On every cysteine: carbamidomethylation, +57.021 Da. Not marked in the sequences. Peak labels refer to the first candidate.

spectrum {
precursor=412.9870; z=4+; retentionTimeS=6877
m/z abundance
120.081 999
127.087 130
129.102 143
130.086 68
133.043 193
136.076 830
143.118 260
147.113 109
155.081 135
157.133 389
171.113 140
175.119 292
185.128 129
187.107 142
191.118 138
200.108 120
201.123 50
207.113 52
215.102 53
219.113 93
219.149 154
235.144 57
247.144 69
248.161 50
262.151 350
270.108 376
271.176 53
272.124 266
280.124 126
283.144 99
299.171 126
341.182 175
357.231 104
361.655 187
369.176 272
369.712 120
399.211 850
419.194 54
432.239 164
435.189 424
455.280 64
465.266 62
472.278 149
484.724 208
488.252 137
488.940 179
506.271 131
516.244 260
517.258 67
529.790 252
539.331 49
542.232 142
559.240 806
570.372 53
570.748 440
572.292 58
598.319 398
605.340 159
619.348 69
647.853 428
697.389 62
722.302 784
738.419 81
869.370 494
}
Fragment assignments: immonium F 120.081, y(10)+++ 399.211, y(11)++ 647.853, y(10)++ 598.319, a(2) 157.133, y(1) 175.119, y(9)++ 529.790, y(13)+++ 488.940, y(11)+++ 432.239, y(8)++ 472.278, b(2) 185.128, y(12)++ 697.389, y(12)+++ 465.266, y(5) 539.331
Proposed peptide: ALAVVHDTFRPIPGR (almost certain, 99%)
PTMs: none
Elemental formula: C75H121N23O19
Intensity explained: 31%
Backbone bonds with an ion: 8 of 14
Neutral mass: 1647.919 Da
Residues whose order the peaks leave open: A1-L2, T8-R10, P11-G14

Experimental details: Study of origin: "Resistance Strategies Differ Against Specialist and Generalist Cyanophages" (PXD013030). Conditions of this sample: organism: Synechococcus; treatment: cyanophage infection. Digestion of the proteins employed trypsin. These are HCD spectra acquired on Q Exactive.